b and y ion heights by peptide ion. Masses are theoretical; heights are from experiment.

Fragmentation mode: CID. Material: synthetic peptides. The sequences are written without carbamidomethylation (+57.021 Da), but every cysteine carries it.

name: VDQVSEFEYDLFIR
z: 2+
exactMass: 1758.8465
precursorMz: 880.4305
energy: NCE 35
mz: [288.203, 343.161, 435.271, 442.230, 529.262, 548.355, 658.304, 663.382, 709.354, 773.383, 805.373, 826.446, 830.896, 934.415, 955.488, 1097.479, 1102.557, 1212.505, 1231.599, 1318.631, 1325.590, 1417.700, 1472.658, 1545.758, 1585.742]
intensity: [8, 17, 26, 14, 3, 14, 16, 29, 1, 13, 16, 46, 3, 19, 51, 15, 85, 16, 29, 100, 23, 16, 16, 1, 14]
assignment: ["y2", "b3", "y3", "b4", "b5", "y4", "b6", "y5", "y11^2", "y12^2", "b7", "y6", "y13^2", "b8", "y7", "b9", "y8", "b10", "y9", "y10", "b11", "y11", "b12", "y12", "b13"]

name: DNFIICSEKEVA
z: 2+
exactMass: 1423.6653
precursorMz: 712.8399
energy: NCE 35
mz: [230.077, 318.166, 377.146, 411.687, 446.261, 468.229, 490.230, 554.261, 575.304, 598.305, 603.314, 618.782, 655.326, 662.336, 668.316, 763.344, 822.366, 850.376, 935.450, 979.419, 1048.534, 1107.514, 1195.603, 1236.557, 1335.625]
intensity: [1, 1, 3, 1, 2, 1, 3, 1, 1, 2, 7, 39, 6, 2, 100, 1, 4, 1, 4, 3, 1, 2, 1, 32, 1]
assignment: ["b2", "y3", "b3", "y7^2", "y4", "y8^2", "b4", "b9^2", "y5", "y10^2", "b5", "b10^2", "y11^2", "y6", "b11^2", "b6", "y7", "b7", "y8", "b8", "y9", "b9", "y10", "b10", "b11"]

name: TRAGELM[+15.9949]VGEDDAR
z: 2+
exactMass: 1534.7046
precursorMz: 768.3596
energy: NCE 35
mz: [246.156, 258.156, 329.193, 361.183, 381.175, 386.215, 388.192, 437.726, 466.237, 476.210, 511.235, 515.257, 588.272, 604.267, 605.253, 628.341, 639.785, 662.274, 681.304, 717.836, 761.342, 775.377, 874.445, 908.378, 931.467, 1021.462, 1060.509, 1150.505, 1175.536, 1207.526, 1278.563, 1290.563, 1361.600]
intensity: [53, 2, 1, 13, 1, 1, 1, 1, 1, 6, 1, 10, 1, 1, 2, 3, 1, 5, 5, 1, 5, 1, 4, 2, 1, 9, 8, 1, 23, 1, 4, 100, 3]
assignment: ["y2", "b2", "b3", "y3", "y7^2", "b4", "b7^2", "b8^2", "b9^2", "y4", "y9^2", "b5", "b11^2", "y11^2", "y5", "b6", "y12^2", "y6", "b13^2", "y13^2", "y7", "b7", "b8", "y8", "b9", "y9", "b10", "y10", "b11", "y11", "y12", "b12", "b13"]

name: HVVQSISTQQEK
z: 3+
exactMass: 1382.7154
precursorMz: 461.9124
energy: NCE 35
mz: [138.581, 147.113, 202.611, 232.634, 237.135, 266.640, 276.150, 276.155, 317.164, 332.692, 336.203, 360.680, 376.208, 404.214, 417.222, 426.732, 460.738, 464.262, 490.762, 524.767, 532.273, 551.294, 554.791, 574.301, 619.312, 623.836, 633.320, 664.378, 720.352, 751.410, 833.436, 852.457, 920.468, 980.516, 1108.575]
intensity: [1, 1, 1, 2, 1, 1, 6, 6, 5, 54, 1, 33, 17, 6, 4, 2, 1, 1, 2, 1, 8, 26, 3, 1, 11, 1, 13, 15, 100, 2, 1, 1, 1, 1, 1]
assignment: ["y2^2", "y1", "y3^2", "b4^2", "b2", "y4^2", "b5^2", "y2", "y5^2", "b6^2", "b3", "y6^2", "b7^2", "y3", "y7^2", "b8^2", "y8^2", "b4", "b9^2", "y9^2", "y4", "b5", "b10^2", "y10^2", "b11^2", "y11^2", "y5", "b6", "y6", "b7", "y7", "b8", "y8", "b9", "b10"]

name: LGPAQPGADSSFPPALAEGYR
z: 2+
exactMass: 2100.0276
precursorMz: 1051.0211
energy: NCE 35
mz: [338.182, 339.203, 395.204, 467.261, 524.246, 564.314, 595.283, 604.309, 621.336, 647.825, 692.373, 705.338, 708.367, 769.368, 779.405, 807.400, 817.894, 876.457, 881.923, 894.432, 917.442, 965.968, 973.510, 981.464, 994.479, 1120.579, 1128.532, 1207.611, 1225.585, 1294.643, 1322.638, 1393.675, 1409.670, 1480.707, 1506.759, 1537.728, 1577.796, 1634.781, 1706.838, 1762.839, 1763.860, 1833.877, 1926.923, 1930.929]
intensity: [1, 2, 3, 11, 3, 1, 7, 1, 1, 1, 4, 1, 6, 1, 2, 8, 13, 7, 5, 2, 1, 33, 76, 6, 4, 11, 20, 7, 3, 16, 1, 3, 11, 4, 4, 3, 2, 100, 2, 1, 1, 1, 2, 1]
assignment: ["y2", "b4", "y3", "b5", "y4", "b6", "y5", "y11^2", "b7", "y12^2", "b8", "y13^2", "y6", "y15^2", "y7", "b9", "y16^2", "y8", "y17^2", "b10", "y18^2", "y19^2", "y9", "b11", "y20^2", "y10", "b12", "y11", "b13", "y12", "b14", "b15", "y13", "y14", "b16", "y15", "b17", "y16", "b18", "y17", "b19", "y18", "b20", "y19"]

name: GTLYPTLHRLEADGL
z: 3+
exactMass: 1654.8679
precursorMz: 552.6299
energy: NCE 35
mz: [159.076, 189.123, 272.160, 304.150, 375.187, 387.211, 435.224, 442.237, 455.741, 512.283, 520.288, 532.277, 562.807, 576.830, 611.333, 617.314, 633.324, 641.351, 676.870, 692.865, 734.383, 746.408, 749.407, 762.894, 773.415, 799.930, 883.467, 910.474]
intensity: [1, 2, 2, 1, 2, 1, 4, 1, 1, 2, 9, 26, 1, 1, 40, 1, 1, 3, 2, 68, 11, 1, 100, 22, 1, 1, 1, 1]
assignment: ["b2", "y2", "b3", "y3", "y4", "y7^2", "b4", "b8^2", "y8^2", "y9^2", "b9^2", "b5", "y10^2", "b10^2", "y11^2", "y6", "b6", "b11^2", "b12^2", "y12^2", "b13^2", "b7", "y13^2", "b14^2", "y7", "y14^2", "b8", "y8"]

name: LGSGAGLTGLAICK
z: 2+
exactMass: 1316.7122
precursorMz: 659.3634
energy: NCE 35
mz: [258.145, 307.143, 315.166, 386.203, 420.228, 438.255, 443.225, 491.265, 502.284, 530.795, 556.309, 574.311, 602.821, 604.349, 714.378, 762.418, 827.462, 875.502, 898.499, 932.523, 1003.560, 1011.583, 1060.582, 1147.614, 1171.614, 1204.635]
intensity: [2, 31, 2, 12, 24, 1, 6, 53, 1, 10, 19, 26, 57, 14, 5, 100, 12, 28, 13, 93, 16, 19, 10, 4, 12, 4]
assignment: ["b3", "y2", "b4", "b5", "y3", "y8^2", "b6", "y4", "y10^2", "y11^2", "b7", "y12^2", "y13^2", "y5", "b9", "y7", "b10", "y8", "b11", "y9", "y10", "b12", "y11", "y12", "b13", "y13"]

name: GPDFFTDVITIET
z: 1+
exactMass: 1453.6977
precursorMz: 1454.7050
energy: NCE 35
mz: [463.240, 564.245, 576.324, 665.293, 675.392, 780.320, 790.419, 879.388, 891.467, 992.472, 1038.535, 1093.520, 1185.604, 1206.604, 1300.631, 1335.647, 1397.683]
intensity: [1, 2, 1, 4, 1, 22, 2, 23, 1, 69, 2, 34, 1, 100, 2, 51, 1]
assignment: ["y4", "b5", "y5", "b6", "y6", "b7", "y7", "b8", "y8", "b9", "y9", "b10", "y10", "b11", "y11", "b12", "y12"]

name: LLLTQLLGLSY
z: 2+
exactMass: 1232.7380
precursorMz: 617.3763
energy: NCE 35
mz: [182.081, 227.175, 269.113, 340.259, 382.197, 439.219, 441.307, 552.303, 569.366, 665.387, 682.450, 793.445, 795.534, 852.555, 894.493, 965.639, 1007.577, 1052.671, 1120.661]
intensity: [11, 1, 1, 1, 1, 1, 8, 1, 1, 1, 1, 19, 1, 1, 1, 1, 1, 100, 1]
assignment: ["y1", "b2", "y2", "b3", "y3", "y4", "b4", "y5", "b5", "y6", "b6", "y7", "b7", "b8", "y8", "b9", "y9", "b10", "y10"]

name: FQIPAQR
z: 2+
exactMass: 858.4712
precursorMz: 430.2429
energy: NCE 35
mz: [175.119, 236.137, 276.134, 292.679, 303.178, 356.709, 374.215, 389.218, 471.267, 486.271, 557.308, 584.352, 685.367, 712.410]
intensity: [3, 1, 71, 1, 1, 3, 1, 51, 100, 1, 1, 68, 1, 1]
assignment: ["y1", "y4^2", "b2", "y5^2", "y2", "y6^2", "y3", "b3", "y4", "b4", "b5", "y5", "b6", "y6"]

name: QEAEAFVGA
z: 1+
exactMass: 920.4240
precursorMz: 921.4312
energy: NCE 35
mz: [258.108, 329.146, 393.213, 458.188, 464.250, 529.225, 593.293, 664.330, 676.294, 775.362, 793.373, 832.384]
intensity: [1, 4, 1, 5, 1, 6, 2, 6, 31, 100, 1, 63]
assignment: ["b2", "b3", "y4", "b4", "y5", "b5", "y6", "y7", "b6", "b7", "y8", "b8"]